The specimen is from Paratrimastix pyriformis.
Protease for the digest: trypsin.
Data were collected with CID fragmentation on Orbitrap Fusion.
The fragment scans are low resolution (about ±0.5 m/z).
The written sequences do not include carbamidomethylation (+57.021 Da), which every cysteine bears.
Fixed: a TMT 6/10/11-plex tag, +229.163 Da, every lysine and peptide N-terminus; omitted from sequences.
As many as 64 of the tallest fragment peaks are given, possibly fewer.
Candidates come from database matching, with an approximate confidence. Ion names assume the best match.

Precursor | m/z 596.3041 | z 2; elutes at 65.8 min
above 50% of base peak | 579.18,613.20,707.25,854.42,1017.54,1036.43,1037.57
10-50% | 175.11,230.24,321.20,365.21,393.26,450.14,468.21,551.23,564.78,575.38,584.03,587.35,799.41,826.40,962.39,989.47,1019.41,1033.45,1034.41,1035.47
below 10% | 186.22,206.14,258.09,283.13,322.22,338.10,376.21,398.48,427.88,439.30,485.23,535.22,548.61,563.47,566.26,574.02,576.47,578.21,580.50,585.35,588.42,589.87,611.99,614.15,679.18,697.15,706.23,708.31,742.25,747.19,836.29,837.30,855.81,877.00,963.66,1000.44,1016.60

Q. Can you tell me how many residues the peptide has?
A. It has 7 residues.

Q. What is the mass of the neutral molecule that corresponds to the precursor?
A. M = (m/z − 1.00728) × 2 = 1190.594 Da.

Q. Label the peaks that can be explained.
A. 175.11 y1 +R, 338.10 y2 +Y, 485.23 y3 +F, 613.20 y4 +Q, 742.25 y5 +E, 799.41 y6 +G, 393.26 b1 +Y, 450.14 b2 +G, 579.18 b3 +E, 707.25 b4 +Q, 854.42 b5 +F, 1017.54 b6 +Y, 321.20 y2-NH3, 468.21 y3-NH3, 836.29 b5-H2O, 837.30 b5-NH3, 1000.44 b6-NH3, 365.21 a1, 551.23 a3, 826.40 a5, 989.47 a6, 587.35 p-H2O++, 614.15 y4 iso1, 708.31 b4 iso1

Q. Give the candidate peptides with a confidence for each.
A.
#1 YGEQFYR	0.99

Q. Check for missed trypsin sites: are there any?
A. There are none.

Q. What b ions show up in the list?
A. b1, b2, b3, b4, b5 and b6.

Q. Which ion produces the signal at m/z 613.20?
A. The peak at m/z 613.20 is y4: the last 4 residues (QFYR), charge 1+.

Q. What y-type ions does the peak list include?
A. y1, y2, y3, y4, y5 and y6.